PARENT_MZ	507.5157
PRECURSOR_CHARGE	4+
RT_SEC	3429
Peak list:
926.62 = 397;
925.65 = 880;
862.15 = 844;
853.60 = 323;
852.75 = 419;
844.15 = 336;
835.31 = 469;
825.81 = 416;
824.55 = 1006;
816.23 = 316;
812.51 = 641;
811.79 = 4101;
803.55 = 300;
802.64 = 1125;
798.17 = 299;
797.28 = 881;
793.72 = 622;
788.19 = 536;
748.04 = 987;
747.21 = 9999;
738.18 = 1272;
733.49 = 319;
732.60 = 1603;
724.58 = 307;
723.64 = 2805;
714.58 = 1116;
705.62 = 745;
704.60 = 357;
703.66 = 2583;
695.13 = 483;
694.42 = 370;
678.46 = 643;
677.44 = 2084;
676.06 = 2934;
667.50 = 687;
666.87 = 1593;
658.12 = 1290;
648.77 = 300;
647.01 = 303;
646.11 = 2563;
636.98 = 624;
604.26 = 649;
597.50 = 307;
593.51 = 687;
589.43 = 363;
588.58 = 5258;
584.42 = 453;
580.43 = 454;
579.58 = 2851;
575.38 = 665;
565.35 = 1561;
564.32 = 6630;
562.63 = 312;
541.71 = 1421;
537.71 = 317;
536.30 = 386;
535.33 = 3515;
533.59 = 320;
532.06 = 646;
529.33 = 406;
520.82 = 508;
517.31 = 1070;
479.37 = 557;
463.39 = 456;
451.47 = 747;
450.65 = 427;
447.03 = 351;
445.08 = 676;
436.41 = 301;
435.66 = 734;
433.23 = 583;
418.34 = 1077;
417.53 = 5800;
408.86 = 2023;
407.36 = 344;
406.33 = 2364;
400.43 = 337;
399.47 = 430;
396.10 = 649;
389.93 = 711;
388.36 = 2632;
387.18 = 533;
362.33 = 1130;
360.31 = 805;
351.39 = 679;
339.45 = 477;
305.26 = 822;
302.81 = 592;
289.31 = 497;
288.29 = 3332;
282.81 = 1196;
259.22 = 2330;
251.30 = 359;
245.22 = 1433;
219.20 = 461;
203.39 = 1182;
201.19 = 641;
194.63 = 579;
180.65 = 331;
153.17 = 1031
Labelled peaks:
- 288.29: y2
- 564.32: y4
- 282.81: y4++
- 677.44: y5
- 824.55: y6
- 925.65: y7
- 588.58: y9++
- 646.11: y10++
- 703.66: y11++
- 747.21: y12++
- 811.79: y13++
- 406.33: b1
- 535.33: b2
- 676.06: b9++
- 732.60: b10++
- 517.31: b2-H2O
- 666.87: b9-H2O++
- 723.64: b10-H2O++
- 407.36: b1 13C
- 536.30: b2 13C
- 565.35: y4 13C
- 678.46: y5 13C
- 926.62: y7 13C
Peptide: [iTRAQ8plex]-TESDDLHTFLFEIR
Conf.: 99%
Runners-up: none in contention
Modified residues: an iTRAQ 8-plex tag on the N-terminus
Calculated mass: 2026.0314 Da
Matched intensity: 50%
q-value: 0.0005
Observed mass: 2026.034 Da

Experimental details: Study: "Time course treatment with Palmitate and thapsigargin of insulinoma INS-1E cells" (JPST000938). Derived from Rattus rattus. Digestion: trypsin. Instrument: LTQ Orbitrap Velos (fragmentation by CID). MS2 resolution: low (0.5 m/z tolerance).